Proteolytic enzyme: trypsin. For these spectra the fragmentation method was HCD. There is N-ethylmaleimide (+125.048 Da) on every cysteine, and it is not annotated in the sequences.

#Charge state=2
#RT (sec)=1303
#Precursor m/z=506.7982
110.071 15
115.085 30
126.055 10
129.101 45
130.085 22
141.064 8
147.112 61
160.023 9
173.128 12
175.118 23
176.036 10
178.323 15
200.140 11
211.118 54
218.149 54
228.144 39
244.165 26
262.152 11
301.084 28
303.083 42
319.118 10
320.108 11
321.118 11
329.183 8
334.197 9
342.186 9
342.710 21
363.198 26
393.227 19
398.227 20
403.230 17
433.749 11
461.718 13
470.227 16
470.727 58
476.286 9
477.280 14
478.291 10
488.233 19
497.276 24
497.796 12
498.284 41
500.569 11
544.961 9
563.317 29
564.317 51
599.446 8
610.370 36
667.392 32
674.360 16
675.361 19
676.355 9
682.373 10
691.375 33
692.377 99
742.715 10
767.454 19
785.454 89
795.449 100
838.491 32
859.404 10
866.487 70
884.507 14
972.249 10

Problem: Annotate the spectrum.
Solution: 147.112 y1 | 218.149 y2 | 403.230 y4 | 785.454 y8 | 393.227 y8^2 | 228.144 b2 | 497.276 b5 | 610.370 b6 | 667.392 b7 | 334.197 b7^2 | 795.449 b8 | 398.227 b8^2 | 866.487 b9 | 433.749 b9^2 | 129.101 y1-H2O | 130.085 y1-NH3 | 200.140 y2-H2O | 329.183 y3-NH3 | 767.454 y8-H2O | 211.118 b2-NH3 | 838.491 a9 | 497.796 precursor-H2O^2 | 498.284 precursor-NH3^2

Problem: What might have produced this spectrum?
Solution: ARPATLGQAK
P(correct): 0.99

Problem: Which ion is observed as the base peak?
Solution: The signal at m/z 795.449 corresponds to b8, namely the first 8 residues (ARPATLGQ), charge 1+.